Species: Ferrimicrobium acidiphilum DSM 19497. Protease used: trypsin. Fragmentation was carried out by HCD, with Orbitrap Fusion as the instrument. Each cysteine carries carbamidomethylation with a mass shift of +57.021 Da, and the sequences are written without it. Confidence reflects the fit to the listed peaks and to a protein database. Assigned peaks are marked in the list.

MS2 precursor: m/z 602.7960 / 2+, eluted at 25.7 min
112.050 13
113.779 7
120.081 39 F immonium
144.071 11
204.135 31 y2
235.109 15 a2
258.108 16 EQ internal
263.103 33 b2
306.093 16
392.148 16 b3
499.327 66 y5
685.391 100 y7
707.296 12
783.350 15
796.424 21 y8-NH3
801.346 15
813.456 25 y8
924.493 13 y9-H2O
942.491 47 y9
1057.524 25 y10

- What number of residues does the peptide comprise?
  Length: 11 residues.

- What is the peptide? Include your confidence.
  FDEQGEPVVGK
Confidence: 99%